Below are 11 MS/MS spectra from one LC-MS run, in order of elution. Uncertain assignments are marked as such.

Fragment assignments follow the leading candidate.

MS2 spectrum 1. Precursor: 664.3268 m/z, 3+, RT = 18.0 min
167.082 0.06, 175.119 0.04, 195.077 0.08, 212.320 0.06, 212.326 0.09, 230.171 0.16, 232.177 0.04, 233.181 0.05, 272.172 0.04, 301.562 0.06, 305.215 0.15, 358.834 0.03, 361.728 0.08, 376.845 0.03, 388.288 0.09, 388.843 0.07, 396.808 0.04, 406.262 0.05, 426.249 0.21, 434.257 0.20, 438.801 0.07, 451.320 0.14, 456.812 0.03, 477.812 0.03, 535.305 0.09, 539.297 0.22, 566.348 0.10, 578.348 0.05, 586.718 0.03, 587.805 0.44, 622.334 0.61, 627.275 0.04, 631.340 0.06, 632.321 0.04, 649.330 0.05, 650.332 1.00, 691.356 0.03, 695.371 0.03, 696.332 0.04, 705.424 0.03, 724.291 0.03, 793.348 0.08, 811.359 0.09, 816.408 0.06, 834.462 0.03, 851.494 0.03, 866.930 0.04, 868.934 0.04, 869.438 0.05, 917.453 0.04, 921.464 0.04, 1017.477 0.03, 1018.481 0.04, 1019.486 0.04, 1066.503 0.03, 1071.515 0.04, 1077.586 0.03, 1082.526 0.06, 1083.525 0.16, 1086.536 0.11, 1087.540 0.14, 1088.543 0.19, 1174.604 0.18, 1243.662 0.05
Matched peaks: 451.32 [y1], 566.35 [y2], 361.73 [y3^2], 851.49 [y4], 426.25 [y4^2], 1077.59 [y6], 539.30 [y6^2], 434.26 [b1], 535.31 [b2], 650.33 [b3], 705.42 [y3-17], 834.46 [y4-17], 1243.66 [y8-98], 632.32 [b3-18], 816.41 [b5-98], 406.26 [a1], 622.33 [a3], 627.28 [internal-PEERD], 305.22 [whole tag]
Shortlist:
1) (+304.21)-ETDPS(+79.97)PEERDK(+304.21), confident
Modified residues: a TMTpro tag on the N-terminus, phosphorylation on S5 and a TMTpro tag on K11
Precursor error: +2.2 ppm
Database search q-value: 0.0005

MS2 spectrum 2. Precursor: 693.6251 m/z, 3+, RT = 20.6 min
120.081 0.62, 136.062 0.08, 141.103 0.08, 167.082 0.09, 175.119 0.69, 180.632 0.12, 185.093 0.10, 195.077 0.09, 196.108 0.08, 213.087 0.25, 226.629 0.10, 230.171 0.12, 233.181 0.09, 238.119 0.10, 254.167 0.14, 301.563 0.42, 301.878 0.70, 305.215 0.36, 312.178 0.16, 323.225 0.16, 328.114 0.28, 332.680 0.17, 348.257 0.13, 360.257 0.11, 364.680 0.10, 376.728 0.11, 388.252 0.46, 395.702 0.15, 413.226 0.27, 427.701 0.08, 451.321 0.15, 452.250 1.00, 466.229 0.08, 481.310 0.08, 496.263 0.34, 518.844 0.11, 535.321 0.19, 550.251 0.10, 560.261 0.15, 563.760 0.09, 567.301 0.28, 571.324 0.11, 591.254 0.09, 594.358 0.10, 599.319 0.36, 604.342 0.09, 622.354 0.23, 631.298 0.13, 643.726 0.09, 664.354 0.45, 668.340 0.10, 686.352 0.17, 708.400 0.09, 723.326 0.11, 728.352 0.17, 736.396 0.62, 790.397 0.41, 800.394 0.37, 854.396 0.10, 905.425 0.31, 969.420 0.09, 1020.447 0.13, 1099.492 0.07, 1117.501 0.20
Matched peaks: -
Shortlist: none found

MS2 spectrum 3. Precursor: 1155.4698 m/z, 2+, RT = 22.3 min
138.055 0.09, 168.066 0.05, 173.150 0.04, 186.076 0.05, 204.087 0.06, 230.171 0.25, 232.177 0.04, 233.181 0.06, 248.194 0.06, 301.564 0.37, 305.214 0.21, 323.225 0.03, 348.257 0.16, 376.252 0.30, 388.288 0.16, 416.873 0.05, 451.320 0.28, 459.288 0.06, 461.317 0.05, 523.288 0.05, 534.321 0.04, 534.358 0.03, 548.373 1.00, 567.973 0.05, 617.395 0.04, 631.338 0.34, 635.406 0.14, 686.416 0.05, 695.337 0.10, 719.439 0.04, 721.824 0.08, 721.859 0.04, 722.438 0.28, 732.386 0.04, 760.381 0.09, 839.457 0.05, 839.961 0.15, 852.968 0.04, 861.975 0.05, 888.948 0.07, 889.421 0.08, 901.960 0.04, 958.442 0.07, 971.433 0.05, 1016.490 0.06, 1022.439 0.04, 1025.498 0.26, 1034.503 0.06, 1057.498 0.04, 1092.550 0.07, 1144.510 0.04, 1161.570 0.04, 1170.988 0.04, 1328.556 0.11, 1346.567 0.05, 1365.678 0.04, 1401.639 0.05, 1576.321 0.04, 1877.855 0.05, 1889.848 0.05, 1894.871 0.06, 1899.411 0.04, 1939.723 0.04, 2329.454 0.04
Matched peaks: 451.32 [y1], 548.37 [y2], 635.41 [y3], 722.44 [y4], 376.25 [b1], 523.29 [b2], 695.34 [b4], 617.40 [y3-18], 1092.55 [y8-98], 459.29 [b2-64], 631.34 [b4-64], 760.38 [b5-64], 889.42 [b6-64], 1022.44 [b7-98], 348.26 [a1], 305.21 [whole tag]
Shortlist:
1) (+304.21)-AM(+15.99)GDEES(+79.97)GES(+79.97)DSSPK(+304.21), confident
Modified residues: a TMTpro tag on the N-terminus, oxidation on M2, phosphorylation on S7, phosphorylation on S10 and a TMTpro tag on K15
Precursor error: -2.3 ppm
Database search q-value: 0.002

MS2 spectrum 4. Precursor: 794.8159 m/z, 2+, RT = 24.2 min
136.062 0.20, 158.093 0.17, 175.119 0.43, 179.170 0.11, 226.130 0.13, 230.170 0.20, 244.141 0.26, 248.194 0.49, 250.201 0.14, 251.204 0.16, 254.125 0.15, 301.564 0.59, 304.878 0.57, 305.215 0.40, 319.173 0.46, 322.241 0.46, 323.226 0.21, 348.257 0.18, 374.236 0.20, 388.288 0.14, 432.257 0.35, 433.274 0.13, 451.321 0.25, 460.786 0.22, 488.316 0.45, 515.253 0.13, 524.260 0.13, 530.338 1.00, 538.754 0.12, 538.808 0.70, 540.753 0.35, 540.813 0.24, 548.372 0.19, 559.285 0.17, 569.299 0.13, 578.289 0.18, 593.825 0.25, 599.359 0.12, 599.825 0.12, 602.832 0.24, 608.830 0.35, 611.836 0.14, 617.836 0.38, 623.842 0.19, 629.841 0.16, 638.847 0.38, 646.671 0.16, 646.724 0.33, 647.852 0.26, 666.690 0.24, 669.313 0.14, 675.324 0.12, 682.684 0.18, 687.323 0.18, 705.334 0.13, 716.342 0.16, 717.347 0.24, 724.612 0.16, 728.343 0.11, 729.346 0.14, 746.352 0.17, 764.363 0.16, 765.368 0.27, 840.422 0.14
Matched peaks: -
Shortlist: none found

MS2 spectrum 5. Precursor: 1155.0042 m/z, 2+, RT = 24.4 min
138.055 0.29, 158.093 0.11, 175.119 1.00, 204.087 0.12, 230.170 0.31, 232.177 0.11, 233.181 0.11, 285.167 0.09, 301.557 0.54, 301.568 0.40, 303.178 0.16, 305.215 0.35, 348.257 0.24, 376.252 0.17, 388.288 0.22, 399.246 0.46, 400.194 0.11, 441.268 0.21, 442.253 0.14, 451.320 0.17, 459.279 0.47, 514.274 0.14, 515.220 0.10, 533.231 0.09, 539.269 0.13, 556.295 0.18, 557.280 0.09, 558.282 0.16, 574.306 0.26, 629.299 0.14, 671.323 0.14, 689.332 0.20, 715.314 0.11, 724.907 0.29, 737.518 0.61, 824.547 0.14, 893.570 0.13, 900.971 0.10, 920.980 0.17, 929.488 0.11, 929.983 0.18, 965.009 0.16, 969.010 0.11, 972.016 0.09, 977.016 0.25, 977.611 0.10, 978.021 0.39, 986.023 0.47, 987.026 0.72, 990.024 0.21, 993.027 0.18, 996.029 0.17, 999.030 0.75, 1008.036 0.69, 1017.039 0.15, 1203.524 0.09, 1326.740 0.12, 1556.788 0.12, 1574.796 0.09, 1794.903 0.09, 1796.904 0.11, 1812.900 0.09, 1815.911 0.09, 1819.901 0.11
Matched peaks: -
Shortlist: not identified

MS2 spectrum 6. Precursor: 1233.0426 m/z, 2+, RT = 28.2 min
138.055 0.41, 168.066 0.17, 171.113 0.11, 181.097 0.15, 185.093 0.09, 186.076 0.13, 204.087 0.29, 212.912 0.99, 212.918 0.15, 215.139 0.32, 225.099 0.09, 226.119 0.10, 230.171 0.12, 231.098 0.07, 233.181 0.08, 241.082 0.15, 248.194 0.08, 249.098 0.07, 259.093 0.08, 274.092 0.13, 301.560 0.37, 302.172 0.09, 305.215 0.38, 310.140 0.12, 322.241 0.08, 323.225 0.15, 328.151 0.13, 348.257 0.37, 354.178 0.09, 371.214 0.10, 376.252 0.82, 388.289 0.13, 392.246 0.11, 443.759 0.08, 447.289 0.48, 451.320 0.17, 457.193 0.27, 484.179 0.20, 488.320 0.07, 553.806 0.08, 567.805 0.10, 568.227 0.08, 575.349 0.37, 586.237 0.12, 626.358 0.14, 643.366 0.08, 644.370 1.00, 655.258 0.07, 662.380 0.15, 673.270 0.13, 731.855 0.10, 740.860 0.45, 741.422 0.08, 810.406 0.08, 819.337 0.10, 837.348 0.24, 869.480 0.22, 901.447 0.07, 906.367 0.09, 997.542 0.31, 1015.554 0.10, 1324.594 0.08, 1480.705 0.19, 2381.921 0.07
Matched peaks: 215.14 [y2], 302.17 [y3], 376.25 [b1], 447.29 [b2], 575.35 [b3], 644.37 [b4-98], 741.42 [b5-98], 869.48 [b6-98], 997.54 [b7-98], 1480.71 [b12-98], 740.86 [b12-98^2], 348.26 [a1], 310.14 [internal-PTE-18], 328.15 [internal-PTE], 354.18 [internal-PQQ], 457.19 [internal-PTEE], 586.24 [internal-PTEEE], 673.27 [internal-PTEEES], 305.22 [whole tag]
Shortlist:
1) (+304.21)-AAQS(+79.97)PQQHSSGDPTEEESPV, likely
2) (+304.21)-AAQSPQQHS(+79.97)SGDPTEEESPV, unlikely
3) (+304.21)-AAQSPQQHSS(+79.97)GDPTEEESPV, unlikely
Localization is not certain.

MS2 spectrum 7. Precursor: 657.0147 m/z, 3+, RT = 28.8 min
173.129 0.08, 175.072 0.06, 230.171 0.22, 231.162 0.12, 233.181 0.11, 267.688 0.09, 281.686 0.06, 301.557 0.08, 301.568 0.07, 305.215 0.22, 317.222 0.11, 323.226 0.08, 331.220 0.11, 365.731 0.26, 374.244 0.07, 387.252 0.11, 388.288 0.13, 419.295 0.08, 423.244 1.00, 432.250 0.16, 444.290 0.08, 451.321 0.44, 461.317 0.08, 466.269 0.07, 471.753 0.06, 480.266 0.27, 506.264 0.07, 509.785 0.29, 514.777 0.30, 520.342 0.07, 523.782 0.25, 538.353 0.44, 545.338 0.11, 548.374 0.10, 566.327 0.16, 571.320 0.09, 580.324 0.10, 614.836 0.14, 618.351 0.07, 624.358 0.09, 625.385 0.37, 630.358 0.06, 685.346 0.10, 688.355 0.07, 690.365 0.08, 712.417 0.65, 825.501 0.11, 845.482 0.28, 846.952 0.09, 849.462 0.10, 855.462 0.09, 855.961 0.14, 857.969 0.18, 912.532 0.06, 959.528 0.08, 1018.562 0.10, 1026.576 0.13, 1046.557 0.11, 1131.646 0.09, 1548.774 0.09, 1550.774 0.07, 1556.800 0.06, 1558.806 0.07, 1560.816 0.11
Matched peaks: 451.32 [y1], 538.35 [y2], 625.39 [y3], 712.42 [y4], 825.50 [y5], 912.53 [y6], 1026.58 [y7], 461.32 [b1], 231.16 [b1^2], 281.69 [b2^2], 331.22 [b3^2], 520.34 [y2-18], 545.34 [b2-17], 365.73 [b4-98^2], 845.48 [b5-98], 423.24 [b5-98^2], 959.53 [b6-98], 480.27 [b6-98^2], 1046.56 [b7-98], 523.78 [b7-98^2], 580.32 [b8-98^2], 624.36 [p-98^3], 175.07 [internal-SS], 305.22 [whole tag]
Shortlist:
1) (+304.21)-RTVS(+79.97)DNSLSSSK(+304.21), confident
Modified residues: a TMTpro tag on the N-terminus, phosphorylation on S4 and a TMTpro tag on K12
Precursor error: +2.5 ppm

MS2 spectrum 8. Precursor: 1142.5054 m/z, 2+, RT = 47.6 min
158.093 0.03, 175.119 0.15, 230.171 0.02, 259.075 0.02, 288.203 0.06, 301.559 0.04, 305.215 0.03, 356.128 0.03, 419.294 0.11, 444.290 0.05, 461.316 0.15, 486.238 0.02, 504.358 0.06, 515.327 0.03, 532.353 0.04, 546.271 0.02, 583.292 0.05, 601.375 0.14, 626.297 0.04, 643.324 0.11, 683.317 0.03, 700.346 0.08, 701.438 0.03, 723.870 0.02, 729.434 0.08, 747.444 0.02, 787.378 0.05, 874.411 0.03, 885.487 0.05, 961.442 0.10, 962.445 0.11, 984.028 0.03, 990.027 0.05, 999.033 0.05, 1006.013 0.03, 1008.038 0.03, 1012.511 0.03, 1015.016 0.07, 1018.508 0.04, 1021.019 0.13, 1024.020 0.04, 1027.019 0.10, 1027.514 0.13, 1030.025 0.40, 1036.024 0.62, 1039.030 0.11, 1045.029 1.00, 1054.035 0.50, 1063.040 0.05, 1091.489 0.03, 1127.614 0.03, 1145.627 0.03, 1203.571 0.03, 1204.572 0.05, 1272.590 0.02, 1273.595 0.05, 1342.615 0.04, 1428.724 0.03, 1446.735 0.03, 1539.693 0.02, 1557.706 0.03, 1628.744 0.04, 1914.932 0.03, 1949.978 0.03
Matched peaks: 175.12 [y1], 288.20 [y2], 546.27 [y4], 643.32 [y5], 700.35 [y6], 787.38 [y7], 874.41 [y8], 961.44 [y9], 1203.57 [y11], 461.32 [b1], 532.35 [b2], 747.44 [b4], 158.09 [y1-17], 626.30 [y5-17], 683.32 [y6-17], 1272.59 [y12-98], 515.33 [b2-17], 601.38 [b3-18], 729.43 [b4-18], 504.36 [a2], 356.13 [internal-PPC[+58.0055]], 305.22 [whole tag], 962.45 [y9 iso1]
Shortlist:
1) [+304.2071]-RASQS[+79.9663]S[+79.9663]LESSSGPPC[+58.0055]IR, possible
2) [+304.2071]-RAS[+79.9663]QSS[+79.9663]LESSSGPPC[+58.0055]IR, unlikely
3) [+304.2071]-RAS[+79.9663]QS[+79.9663]SLESSSGPPC[+58.0055]IR, unlikely
Localization is not certain.

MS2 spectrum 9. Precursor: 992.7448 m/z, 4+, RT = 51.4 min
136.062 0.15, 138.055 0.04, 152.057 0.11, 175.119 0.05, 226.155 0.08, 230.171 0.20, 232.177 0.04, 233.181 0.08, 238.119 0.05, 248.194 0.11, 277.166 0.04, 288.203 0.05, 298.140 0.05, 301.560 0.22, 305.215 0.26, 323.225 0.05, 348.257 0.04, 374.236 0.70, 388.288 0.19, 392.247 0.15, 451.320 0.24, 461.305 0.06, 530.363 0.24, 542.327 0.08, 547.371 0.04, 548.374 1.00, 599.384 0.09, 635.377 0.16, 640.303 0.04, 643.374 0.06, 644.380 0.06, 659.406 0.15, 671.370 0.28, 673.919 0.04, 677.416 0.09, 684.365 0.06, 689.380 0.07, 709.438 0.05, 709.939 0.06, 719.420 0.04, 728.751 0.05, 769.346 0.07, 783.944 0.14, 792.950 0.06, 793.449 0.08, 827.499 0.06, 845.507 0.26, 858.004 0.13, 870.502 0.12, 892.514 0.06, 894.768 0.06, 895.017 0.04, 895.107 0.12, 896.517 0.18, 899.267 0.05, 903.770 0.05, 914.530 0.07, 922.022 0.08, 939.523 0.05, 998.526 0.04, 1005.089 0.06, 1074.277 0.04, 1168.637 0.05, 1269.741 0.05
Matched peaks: -
Shortlist: unknown

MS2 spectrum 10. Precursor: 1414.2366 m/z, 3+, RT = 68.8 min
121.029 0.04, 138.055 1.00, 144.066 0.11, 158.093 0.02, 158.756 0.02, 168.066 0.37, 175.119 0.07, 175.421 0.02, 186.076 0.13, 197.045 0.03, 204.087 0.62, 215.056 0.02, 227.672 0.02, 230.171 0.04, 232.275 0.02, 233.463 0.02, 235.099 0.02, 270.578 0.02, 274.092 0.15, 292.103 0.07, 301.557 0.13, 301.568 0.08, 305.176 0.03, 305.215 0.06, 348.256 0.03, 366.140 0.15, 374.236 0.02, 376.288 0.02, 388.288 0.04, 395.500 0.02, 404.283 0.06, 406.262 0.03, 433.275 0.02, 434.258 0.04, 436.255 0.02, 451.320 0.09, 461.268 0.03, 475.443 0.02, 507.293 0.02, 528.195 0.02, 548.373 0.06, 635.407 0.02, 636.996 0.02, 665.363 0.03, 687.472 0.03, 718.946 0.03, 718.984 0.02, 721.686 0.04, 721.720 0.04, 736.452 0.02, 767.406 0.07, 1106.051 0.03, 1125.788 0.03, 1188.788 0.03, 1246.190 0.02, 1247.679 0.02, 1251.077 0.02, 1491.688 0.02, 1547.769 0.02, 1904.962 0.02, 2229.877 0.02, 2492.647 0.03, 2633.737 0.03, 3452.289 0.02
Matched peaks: -
Shortlist: no peptide assigned

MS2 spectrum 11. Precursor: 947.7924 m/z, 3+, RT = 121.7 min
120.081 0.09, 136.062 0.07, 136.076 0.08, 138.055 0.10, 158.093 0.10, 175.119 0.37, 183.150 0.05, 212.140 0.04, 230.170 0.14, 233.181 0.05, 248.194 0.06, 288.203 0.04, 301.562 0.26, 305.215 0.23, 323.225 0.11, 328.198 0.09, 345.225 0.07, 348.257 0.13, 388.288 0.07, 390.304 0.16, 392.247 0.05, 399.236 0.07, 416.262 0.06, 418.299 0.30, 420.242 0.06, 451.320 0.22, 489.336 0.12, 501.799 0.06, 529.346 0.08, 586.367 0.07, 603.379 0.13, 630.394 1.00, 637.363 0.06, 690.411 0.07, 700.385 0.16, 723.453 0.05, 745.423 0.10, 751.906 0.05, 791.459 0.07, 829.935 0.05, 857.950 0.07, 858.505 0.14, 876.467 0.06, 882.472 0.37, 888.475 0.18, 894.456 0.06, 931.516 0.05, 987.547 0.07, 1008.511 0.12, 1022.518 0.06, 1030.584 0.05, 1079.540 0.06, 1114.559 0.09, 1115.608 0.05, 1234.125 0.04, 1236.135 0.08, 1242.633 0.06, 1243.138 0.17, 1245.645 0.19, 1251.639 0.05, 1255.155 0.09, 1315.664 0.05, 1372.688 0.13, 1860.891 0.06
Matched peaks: 175.12 [y1], 288.20 [y2], 345.23 [y3], 416.26 [y4], 529.35 [y5], 630.39 [y6], 745.42 [y7], 858.51 [y8], 987.55 [y9], 1115.61 [y10], 418.30 [b1], 489.34 [b2], 603.38 [b3], 690.41 [b4], 791.46 [b5], 158.09 [y1-17], 328.20 [y3-17], 399.24 [y4-17], 1315.66 [y12-98], 1372.69 [y13-98], 857.95 [y16-98^2], 931.52 [b7-98], 1030.58 [b8-98], 637.36 [b10-98^2], 390.30 [a1], 305.22 [whole tag]
Shortlist:
1) (+304.21)-LANSTAS(+79.97)VSRGS(+79.97)MQELDTLAGLR, probable
Modified residues: a TMTpro tag on the N-terminus, phosphorylation on S7 and phosphorylation on S12
Precursor error: +3.1 ppm

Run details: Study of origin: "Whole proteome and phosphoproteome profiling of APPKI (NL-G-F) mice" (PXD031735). Sample species: Mus musculus. Brains lysed, digested, labeled with 16 TMT tags and pooled; basic pH RP fractionation, 95% phosphopeptide enrichment and 5% whole proteome; nano-LC 2.5 h (proteome) or 4 h (phospho) gradient on Q Exactive HF. Sample details: material: brain. Cleavage enzyme: trypsin. Acquired on Q Exactive HF with HCD.